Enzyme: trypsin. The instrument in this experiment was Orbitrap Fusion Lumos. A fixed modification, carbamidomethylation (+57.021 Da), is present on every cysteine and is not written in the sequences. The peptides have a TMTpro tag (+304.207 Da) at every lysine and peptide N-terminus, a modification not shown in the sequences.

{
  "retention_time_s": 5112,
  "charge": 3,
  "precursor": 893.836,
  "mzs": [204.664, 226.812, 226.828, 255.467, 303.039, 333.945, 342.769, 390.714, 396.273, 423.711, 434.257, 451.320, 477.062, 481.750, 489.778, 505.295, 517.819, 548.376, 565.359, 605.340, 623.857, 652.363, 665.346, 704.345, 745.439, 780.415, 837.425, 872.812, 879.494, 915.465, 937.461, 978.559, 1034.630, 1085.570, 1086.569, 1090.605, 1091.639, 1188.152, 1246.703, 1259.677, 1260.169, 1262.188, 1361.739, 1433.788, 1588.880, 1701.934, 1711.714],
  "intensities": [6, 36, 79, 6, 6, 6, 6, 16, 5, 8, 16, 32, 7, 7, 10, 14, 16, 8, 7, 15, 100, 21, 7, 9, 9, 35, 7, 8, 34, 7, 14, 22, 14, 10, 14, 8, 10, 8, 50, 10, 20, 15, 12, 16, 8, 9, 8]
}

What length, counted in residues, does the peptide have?
Number of residues: 18.

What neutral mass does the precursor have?
Using (m/z − 1.00728) × 3, the mass is 2678.486 Da.

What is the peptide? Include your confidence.
EAFQVVLNLDPDNELAKR
Assignment confidence: confident, 99%
Other possibilities: n/a

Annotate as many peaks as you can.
[(623.857, "y8^2"), (1246.703, "y8"), (780.415, "b4"), (879.494, "b5"), (978.559, "b6"), (652.363, "b3"), (1433.788, "b10"), (517.819, "y6^2"), (434.257, "b1"), (505.295, "b2"), (1034.630, "y6"), (1361.739, "y9"), (1091.639, "b7"), (1701.934, "y12"), (1588.880, "y11"), (396.273, "y4^2")]